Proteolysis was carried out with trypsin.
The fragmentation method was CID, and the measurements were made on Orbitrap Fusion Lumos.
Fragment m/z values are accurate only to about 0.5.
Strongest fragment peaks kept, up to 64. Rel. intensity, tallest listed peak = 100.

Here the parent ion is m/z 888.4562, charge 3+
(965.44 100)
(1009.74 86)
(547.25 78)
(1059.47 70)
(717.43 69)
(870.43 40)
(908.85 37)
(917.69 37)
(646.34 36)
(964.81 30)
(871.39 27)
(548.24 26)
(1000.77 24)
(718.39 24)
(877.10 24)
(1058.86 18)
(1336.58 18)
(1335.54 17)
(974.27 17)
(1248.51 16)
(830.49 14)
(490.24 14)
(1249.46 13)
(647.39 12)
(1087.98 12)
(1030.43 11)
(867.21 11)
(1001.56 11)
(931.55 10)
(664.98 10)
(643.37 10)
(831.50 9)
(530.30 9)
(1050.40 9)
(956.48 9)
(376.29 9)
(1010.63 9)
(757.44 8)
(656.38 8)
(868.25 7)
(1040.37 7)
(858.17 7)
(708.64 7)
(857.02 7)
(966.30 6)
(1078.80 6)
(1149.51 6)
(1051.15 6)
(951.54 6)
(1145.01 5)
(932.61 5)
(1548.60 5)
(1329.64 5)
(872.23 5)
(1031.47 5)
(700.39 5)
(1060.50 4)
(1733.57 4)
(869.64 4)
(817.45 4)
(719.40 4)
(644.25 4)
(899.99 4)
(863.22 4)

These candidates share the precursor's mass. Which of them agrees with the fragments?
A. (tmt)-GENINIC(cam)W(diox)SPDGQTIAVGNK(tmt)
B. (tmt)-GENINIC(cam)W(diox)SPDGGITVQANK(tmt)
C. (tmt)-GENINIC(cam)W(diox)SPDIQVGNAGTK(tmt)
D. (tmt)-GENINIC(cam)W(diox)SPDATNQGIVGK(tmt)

Option: A; peptide: (tmt)-GENINIC(cam)W(diox)SPDGQTIAVGNK(tmt). b and y ions matched in the spectrum: 19 for A, 14 for B, 13 for C and 13 for D.

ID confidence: strong, 90%
Labelled peaks:
376.29,y1
490.24,y2
530.30,b3 or y8^2
547.25,y3
548.24,y3 iso1
643.37,b4
644.25,b4 iso1
646.34,y4
647.39,y4 iso1
664.98,y11^2
700.39,y5-17
717.43,y5
718.39,y5 iso1
757.44,b5
817.45,y13^2
830.49,y6
831.50,y6 iso1
867.21,b13^2
870.43,b6
871.39,b6 iso1
908.85,b14-18^2
917.69,b14^2
931.55,y7
932.61,y7 iso1
964.81,b15-18^2
974.27,b15^2
1009.74,b16^2
1030.43,b7
1031.47,b7 iso1
1050.40,b17-18^2 or b17-17^2
1059.47,y8
1060.50,y8 iso1
1087.98,b18^2
1145.01,b19^2
1248.51,b8
1249.46,b8 iso1
1335.54,b9
1336.58,b9 iso1